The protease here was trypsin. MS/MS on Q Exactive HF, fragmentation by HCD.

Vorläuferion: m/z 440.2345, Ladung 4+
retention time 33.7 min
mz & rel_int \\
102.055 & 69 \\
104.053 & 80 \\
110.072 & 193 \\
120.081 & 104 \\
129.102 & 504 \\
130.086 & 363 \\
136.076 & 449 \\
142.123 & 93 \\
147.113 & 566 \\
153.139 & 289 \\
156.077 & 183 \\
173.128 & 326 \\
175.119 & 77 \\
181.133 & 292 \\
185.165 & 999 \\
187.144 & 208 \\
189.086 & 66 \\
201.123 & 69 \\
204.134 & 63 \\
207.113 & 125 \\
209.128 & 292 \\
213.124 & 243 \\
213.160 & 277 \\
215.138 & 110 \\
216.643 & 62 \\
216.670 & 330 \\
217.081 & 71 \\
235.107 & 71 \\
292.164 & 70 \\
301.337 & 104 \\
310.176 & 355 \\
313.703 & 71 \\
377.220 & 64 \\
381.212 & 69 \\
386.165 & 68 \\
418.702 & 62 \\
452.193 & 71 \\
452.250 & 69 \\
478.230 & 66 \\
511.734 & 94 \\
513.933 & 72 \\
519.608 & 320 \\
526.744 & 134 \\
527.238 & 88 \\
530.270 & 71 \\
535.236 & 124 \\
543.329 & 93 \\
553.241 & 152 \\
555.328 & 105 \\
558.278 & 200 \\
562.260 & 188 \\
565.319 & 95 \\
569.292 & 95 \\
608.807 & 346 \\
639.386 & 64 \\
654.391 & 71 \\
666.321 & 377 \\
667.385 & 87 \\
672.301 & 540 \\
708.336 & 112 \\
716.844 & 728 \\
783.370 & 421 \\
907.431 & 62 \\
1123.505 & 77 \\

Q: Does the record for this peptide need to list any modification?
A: None to report.

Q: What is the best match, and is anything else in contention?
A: {"IVITDTGRPHSEAAYK": 0.99}

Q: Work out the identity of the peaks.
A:
- 102.055: E immonium
- 110.072: H immonium
- 129.102: y1-H2O
- 130.086: y1-NH3
- 136.076: Y immonium
- 147.113: y1
- 185.165: a2
- 187.144: internal IT-CO
- 189.086: internal TD-CO
- 207.113: internal AY-CO
- 213.160: b2
- 215.138: internal IT
- 217.081: internal TD
- 235.107: internal AY
- 292.164: y2-H2O
- 310.176: y2
- 381.212: y3
- 452.250: y4
- 478.230: y13+++
- 558.278: y10++
- 608.807: y11++
- 666.321: y12++
- 708.336: y13-NH3++
- 716.844: y13++

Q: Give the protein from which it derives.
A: Contactin-associated protein-like 4 (Cntnap4, Q99P47), residues 766 to 781.

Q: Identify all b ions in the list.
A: b2.

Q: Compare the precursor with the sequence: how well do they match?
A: Taking 440.2350 as the calculated m/z, the error equals -1.1 ppm.

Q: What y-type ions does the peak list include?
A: y1, y2, y3, y4, y10, y11, y12 and y13.